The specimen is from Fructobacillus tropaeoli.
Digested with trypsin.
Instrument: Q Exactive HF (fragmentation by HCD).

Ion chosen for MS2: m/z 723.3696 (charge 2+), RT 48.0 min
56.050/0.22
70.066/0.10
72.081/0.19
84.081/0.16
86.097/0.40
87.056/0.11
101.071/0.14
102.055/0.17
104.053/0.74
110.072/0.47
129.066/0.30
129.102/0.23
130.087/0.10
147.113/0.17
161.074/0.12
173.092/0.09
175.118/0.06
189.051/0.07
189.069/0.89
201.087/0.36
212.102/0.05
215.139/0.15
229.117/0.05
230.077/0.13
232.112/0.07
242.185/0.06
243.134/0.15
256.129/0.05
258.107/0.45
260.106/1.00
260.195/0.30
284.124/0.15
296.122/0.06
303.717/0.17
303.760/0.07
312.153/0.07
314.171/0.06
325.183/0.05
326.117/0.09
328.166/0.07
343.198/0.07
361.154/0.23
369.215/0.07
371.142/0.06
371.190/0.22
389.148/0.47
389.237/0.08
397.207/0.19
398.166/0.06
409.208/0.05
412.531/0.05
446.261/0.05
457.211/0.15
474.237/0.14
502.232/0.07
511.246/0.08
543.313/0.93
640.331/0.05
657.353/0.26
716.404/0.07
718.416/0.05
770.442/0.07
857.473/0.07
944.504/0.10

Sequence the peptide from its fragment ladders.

The precursor at m/z 723.3696 with charge 2+ has a neutral mass of 1444.725 Da.

y series, read from the C-terminus, starting from water plus a proton (19.018):
y1 147.113: +128.095 = K
y2 260.195: +113.082 = L/I
y3 389.237: +129.042 = E
y4 446.261: +57.024 = G
y5 543.313: +97.052 = P
y6 657.353: +114.040 = N
y7 770.442: +113.089 = L/I
y8 857.473: +87.031 = S
y9 944.504: +87.031 = S
MH+ - last y ion: 501.23 = a gap (residues unknown)

b-ion series, N-terminus onward, starting at 1.007 (a proton):
b2 189.069: +188.062 = perhaps G + M, or S + T (order unknown)
b3 260.106: +71.037 = A
b4 389.148: +129.042 = E
b5 502.232: +113.084 = L/I

Together the steps give <188.062>AELSSLNPGELK, with each open stretch written as its mass. L = Leu or Ile.

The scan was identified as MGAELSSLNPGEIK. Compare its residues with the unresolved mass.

188.062: MG, 188.062 by calculation
The whole peptide comes to 1444.723 Da, against 1444.725 measured.

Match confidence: 99%
Matched peaks: y1 (147.113) | y2 (260.195) | y3 (389.237) | y4 (446.261) | y5 (543.313) | y6 (657.353) | y7 (770.442) | y8 (857.473) | y9 (944.504) | b2 (189.069) | b3 (260.106) | b4 (389.148) | b5 (502.232) | y1-H2O (129.102) | y1-NH3 (130.087) | y2-H2O (242.185) | y6-NH3 (640.331) | b4-H2O (371.142) | a2 (161.074) | a3 (232.112) | a4 (361.154) | a5 (474.237) | int(GA-CO) (101.071) | int(GA) (129.066) | int(AE-CO) (173.092) | int(AE) (201.087) | int(NP) (212.102) | int(EL-CO) (215.139) | int(EL) (243.134) | int(GAE) (258.107) | int(PGE) (284.124) | int(AEL) (314.171) | int(GAEL) (371.190) | int(PGEI) (397.207) | int(NPGE) (398.166) | immonium P (70.066) | immonium K-NH3 (84.081) | immonium L/I (86.097) | immonium N (87.056) | immonium E (102.055) | immonium M (104.053)